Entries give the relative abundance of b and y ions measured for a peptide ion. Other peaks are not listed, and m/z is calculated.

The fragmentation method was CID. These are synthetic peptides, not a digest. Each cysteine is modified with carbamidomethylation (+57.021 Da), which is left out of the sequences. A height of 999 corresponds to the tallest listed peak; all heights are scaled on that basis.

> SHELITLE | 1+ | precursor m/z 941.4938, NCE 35
354.141 130 b3
362.192 30 y3
467.225 280 b4
580.309 579 b5
588.360 20 y5
681.357 390 b6
717.403 30 y6
794.441 999 b7

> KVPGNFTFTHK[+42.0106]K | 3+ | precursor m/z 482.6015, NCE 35
228.171 30 b2
317.218 10 y2
351.700 10 y5^2
372.706 10 b7^2
402.224 10 y6^2
454.277 30 y3
475.758 30 y7^2
555.325 30 y4
609.817 999 y10^2
650.346 20 b11^2
659.351 100 y11^2
702.393 40 y5
803.441 10 y6

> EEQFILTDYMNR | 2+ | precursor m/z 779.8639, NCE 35
289.162 40 y2
387.151 50 b3
420.202 70 y3
534.219 70 b4
583.266 170 y4
647.304 240 b5
650.821 90 y10^2
698.293 310 y5
715.343 20 y11^2
760.388 190 b6
799.340 649 y6
861.435 80 b7
912.424 999 y7
976.462 40 b8
1025.508 250 y8
1139.526 40 b9
1172.577 120 y9
1270.566 40 b10
1300.635 20 y10
1384.609 10 b11

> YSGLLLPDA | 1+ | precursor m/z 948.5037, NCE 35
302.135 40 y3
415.219 80 y4
421.208 20 b4
528.303 10 y5
534.292 160 b5
647.376 999 b6
698.408 10 y7
744.429 20 b7
859.456 30 b8

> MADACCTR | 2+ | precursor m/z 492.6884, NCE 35
175.119 270 y1
203.085 190 b2
276.167 70 y2
298.618 20 y4^2
318.112 230 b3
334.136 30 y5^2
389.149 190 b4
391.650 120 y6^2
427.168 120 y7^2
436.197 310 y3
549.180 70 b5
596.228 509 y4
667.265 300 y5
709.210 30 b6
782.292 999 y6
810.258 50 b7
853.329 290 y7

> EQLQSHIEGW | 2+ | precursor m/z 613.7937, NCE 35
205.097 283 y1
258.108 50 b2
262.119 166 y2
371.193 932 b3
391.161 133 y3
428.701 33 y7^2
483.238 733 b8^2
485.243 117 y8^2
499.251 100 b4
504.245 33 y4
511.749 183 b9^2
549.272 83 y9^2
586.283 83 b5
836.426 316 b7
856.395 999 y7
965.469 300 b8
1022.490 716 b9

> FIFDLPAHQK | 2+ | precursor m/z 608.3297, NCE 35
261.160 250 b2
275.171 40 y2
347.206 50 y6^2
404.719 20 y7^2
408.228 30 b3
412.230 60 y3
478.253 729 y8^2
483.267 30 y4
523.255 290 b4
535.277 70 b9^2
580.320 999 y5
636.339 120 b5
693.404 300 y6
733.392 10 b6
808.431 240 y7
941.488 110 b8
955.500 689 y8
1068.584 40 y9
1069.547 40 b9

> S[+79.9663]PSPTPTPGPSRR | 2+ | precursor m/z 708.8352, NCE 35
533.294 150 y10^2
576.810 699 y11^2
625.336 999 y12^2
669.379 30 y6
867.480 10 y8

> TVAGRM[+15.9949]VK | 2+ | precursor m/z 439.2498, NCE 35
147.113 90 y1
201.123 360 b2
246.181 30 y2
272.160 40 b3
303.673 10 y5^2
316.663 20 b6^2
329.182 10 b4
339.192 789 y6^2
366.197 20 b7^2
388.726 180 y7^2
393.217 20 y3
485.283 40 b5
549.318 60 y4
606.339 180 y5
632.318 50 b6
677.376 999 y6
731.387 230 b7

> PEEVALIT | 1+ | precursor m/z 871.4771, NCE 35
356.145 70 b3
455.214 90 b4
526.251 130 b5
639.335 629 b6
752.419 999 b7
774.424 10 y7